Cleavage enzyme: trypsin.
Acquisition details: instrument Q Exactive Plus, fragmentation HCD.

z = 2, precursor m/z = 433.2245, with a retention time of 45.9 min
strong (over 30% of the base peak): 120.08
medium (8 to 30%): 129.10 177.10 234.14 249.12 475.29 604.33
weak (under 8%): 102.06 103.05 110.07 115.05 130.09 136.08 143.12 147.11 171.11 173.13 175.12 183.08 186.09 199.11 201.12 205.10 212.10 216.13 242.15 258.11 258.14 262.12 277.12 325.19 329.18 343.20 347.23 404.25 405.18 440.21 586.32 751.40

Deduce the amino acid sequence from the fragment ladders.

Precursor: m/z 433.2245; charge: 2+; neutral mass: 864.434 Da.

From a start of water plus a proton (19.018), the y ions read from the C-terminal end:
y1 147.11: +128.09 = K
y2 234.14: +87.03 = S
y3 347.23: +113.09 = L/I
y4 404.25: +57.02 = G
y5 475.29: +71.04 = A
y6 604.33: +129.04 = E
y7 751.40: +147.07 = F
Between the last y ion and the whole peptide (MH+): 114.04 = a mass that would fit N, or G + G

The b series goes from the N-terminus, and its starting value is a proton (1.007):
b? 115.05: +114.04 = a mass that would fit N, or G + G
b? 262.12: +147.07 = F

From these steps alone: (114.04 Da)FEAGLSK. L stands for leucine or isoleucine, which have the same mass.

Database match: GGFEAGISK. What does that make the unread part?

GG accounts for the 114.04 gap (calc. 114.043).
Its calculated mass is 864.434 Da, and the precursor gives 864.434.

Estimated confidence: 99%
Peak annotations:
immonium E: 102.06
b2: 115.05
immonium F: 120.08
y1-H2O: 129.10
y1-NH3: 130.09
int GI-CO: 143.12
y1: 147.11
int GI: 171.11
int IS-CO: 173.13
int GF-CO: 177.10
int IS: 201.12
int GF: 205.10
y2-H2O: 216.13
y2: 234.14
int AGI: 242.15
int FE-CO: 249.12
int EAG: 258.11
int GIS: 258.14
b3: 262.12
int FE: 277.12
int AGIS: 329.18
y3: 347.23
y4: 404.25
int GFEA: 405.18
y5: 475.29
y6-H2O: 586.32
y6: 604.33
y7: 751.40